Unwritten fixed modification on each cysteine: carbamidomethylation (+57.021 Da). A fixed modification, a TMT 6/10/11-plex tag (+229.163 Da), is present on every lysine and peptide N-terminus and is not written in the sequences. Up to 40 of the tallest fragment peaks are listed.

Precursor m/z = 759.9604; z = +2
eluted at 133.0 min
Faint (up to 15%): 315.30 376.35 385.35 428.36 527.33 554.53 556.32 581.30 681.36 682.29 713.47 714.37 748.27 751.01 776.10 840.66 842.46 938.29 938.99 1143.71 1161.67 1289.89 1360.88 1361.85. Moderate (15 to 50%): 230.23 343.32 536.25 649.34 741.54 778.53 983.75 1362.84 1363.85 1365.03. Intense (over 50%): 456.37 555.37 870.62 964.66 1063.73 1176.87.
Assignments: y1 (376.35), y2 (536.25), y3 (649.34), y4 (778.53), y5 (964.66), y6 (1063.73), y7 (1176.87), b1 (343.32), b2 (456.37), b3 (555.37), b4 (741.54), b5 (870.62), b6 (983.75), b7 (1143.71), a1 (315.30), a2 (428.36), a3 (527.33), a4 (713.47), a5 (842.46), parent-H2O++ (751.01), b3 isotope (556.32)
Leading candidate: LIVWEICK (99%)
Mods: only the fixed ones | Molecular formula: C66[13C]8H121N13[15N]2O16S | Calculated mass: 1517.9046 Da | Error: +1.1 ppm | Matched intensity: 79% | Backbone bonds with an ion: 7 of 7 | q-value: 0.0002 | Neutral mass: 1517.906 Da

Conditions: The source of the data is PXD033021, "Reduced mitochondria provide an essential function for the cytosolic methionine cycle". Sample source (organism): Paratrimastix pyriformis. Experimental condition: material: cells; tmt channels: differential centrifugation subcellular fractions (LOPIT). Proteolysis was carried out with trypsin. Acquisition: CID on Orbitrap Fusion. Fragment masses are of low resolution, good to about 0.5 m/z.